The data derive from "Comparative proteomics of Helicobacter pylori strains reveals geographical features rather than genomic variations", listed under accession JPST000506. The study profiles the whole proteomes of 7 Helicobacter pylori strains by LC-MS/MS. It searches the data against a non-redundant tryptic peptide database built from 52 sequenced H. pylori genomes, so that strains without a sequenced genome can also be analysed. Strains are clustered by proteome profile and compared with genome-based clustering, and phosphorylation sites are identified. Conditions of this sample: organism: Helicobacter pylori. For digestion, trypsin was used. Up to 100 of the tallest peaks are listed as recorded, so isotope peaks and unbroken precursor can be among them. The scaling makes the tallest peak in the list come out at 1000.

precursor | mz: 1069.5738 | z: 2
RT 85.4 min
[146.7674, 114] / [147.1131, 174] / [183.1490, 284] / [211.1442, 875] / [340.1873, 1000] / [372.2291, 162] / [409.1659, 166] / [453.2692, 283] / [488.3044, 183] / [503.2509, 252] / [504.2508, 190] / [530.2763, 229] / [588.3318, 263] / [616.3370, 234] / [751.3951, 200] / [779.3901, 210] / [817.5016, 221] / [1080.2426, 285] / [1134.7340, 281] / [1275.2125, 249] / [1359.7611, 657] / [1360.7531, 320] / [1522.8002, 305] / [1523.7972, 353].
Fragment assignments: 147.1131 -> y1+ +K, 488.3044 -> y4+ +ELV, 1359.7611 -> y12+, 1522.8002 -> y13+ +Y, 211.1442 -> b2+ +LP, 453.2692 -> b4+ +LE, 616.3370 -> b5+ +Y, 779.3901 -> b6+ +Y, 183.1490 -> a2+, 588.3318 -> a5+, 751.3951 -> a6+, 340.1873 -> PLE internal, 503.2509 -> PLEY internal, 1360.7531 -> y12+ M+1, 1523.7972 -> y13+ M+1
ID: LPLEYYTNNTLNTLELVK
Certainty: about even
Competing matches: LPLEYYTNNTINTLELVK [less likely]
Mass alone cannot separate the I and L versions.
Observed mass: 2137.133 Da